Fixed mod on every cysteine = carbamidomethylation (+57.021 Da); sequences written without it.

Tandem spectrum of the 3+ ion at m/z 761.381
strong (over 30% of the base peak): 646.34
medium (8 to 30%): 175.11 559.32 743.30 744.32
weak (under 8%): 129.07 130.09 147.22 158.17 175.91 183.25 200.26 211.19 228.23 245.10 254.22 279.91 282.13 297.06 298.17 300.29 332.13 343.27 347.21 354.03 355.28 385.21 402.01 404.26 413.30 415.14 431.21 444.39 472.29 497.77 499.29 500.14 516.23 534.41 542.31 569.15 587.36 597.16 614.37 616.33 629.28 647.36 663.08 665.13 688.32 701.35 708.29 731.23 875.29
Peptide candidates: {"EEGGVSGFLHAFIAEVFAM[Oxidation]VR": 0.90}
Elemental formula: C104H156N26O30S; Share of listed intensity explained: 12%; Backbone bonds with an ion: 3 of 20; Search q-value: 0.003
What each peak is: y1+ 175.11 | b5+ 472.29 | b6+ 559.32 | y1-NH3+ 158.17 | y3-NH3+ 404.26 | b3-H2O+ 298.17

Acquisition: The peptides result from digestion with trypsin. Instrument = Orbitrap Fusion Lumos. Fragment m/z values are accurate only to about 0.5.